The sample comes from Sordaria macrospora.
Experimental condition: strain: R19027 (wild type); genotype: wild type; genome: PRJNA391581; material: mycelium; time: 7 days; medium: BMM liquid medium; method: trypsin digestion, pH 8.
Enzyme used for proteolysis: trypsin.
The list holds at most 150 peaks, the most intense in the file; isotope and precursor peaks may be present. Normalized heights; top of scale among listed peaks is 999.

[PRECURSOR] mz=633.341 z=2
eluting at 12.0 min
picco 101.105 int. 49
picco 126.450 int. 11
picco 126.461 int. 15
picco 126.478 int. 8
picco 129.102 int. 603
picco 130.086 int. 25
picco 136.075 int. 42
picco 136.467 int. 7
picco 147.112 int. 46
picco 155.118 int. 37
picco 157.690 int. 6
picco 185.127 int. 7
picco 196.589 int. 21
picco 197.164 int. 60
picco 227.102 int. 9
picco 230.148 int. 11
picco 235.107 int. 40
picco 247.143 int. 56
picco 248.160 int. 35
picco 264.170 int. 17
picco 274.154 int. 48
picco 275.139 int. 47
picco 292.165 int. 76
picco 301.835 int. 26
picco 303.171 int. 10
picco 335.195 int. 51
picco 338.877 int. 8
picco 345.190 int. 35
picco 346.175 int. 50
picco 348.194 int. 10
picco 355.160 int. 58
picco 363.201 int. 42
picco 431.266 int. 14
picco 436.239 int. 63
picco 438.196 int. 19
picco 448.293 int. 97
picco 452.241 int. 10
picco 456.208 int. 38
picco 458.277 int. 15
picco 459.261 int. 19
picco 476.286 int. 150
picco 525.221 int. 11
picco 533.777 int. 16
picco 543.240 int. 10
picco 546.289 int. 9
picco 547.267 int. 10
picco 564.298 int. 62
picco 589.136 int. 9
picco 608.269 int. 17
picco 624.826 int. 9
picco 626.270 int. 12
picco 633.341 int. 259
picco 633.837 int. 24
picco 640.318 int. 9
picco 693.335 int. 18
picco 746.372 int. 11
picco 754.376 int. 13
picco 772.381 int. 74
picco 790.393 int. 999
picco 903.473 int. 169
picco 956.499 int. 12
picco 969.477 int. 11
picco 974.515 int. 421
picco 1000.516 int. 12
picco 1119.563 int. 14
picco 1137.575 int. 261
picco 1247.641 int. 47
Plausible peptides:
  KYALPEQTSTK | 0.99
Calculated mass: 1264.6663 Da | Bonds covered: 10 of 10 | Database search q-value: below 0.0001 | Taxon: Sordaria macrospora | Neutral mass: 1264.667 Da | Residues whose order the peaks leave open: none
Ion assignments:
101.105 → a1+
129.102 → y1-H2O+
130.086 → y1-NH3+
136.075 → imm. Y
147.112 → y1+
185.127 → internal AL
227.102 → internal PE
230.148 → y2-H2O+
235.107 → internal YA
248.160 → y2+
264.170 → a2+
274.154 → b2-H2O+
275.139 → b2-NH3+
292.165 → b2+
335.195 → y3+
345.190 → b3-H2O+
346.175 → b3-NH3+
348.194 → internal YAL
355.160 → internal PEQ
363.201 → b3+
436.239 → y4+
448.293 → a4+
452.241 → y8++
456.208 → internal PEQT
458.277 → b4-H2O+
459.261 → b4-NH3+
476.286 → b4+
543.240 → internal PEQTS
546.289 → y5-H2O+
547.267 → y5-NH3+
564.298 → y5+
624.826 → p-NH3++
633.341 → p++
633.837 → p++ isotope
693.335 → y6+
772.381 → y7-H2O+
790.393 → y7+
903.473 → y8+
956.499 → y9-H2O+
974.515 → y9+
1000.516 → b9-H2O+
1119.563 → b10+
1137.575 → y10+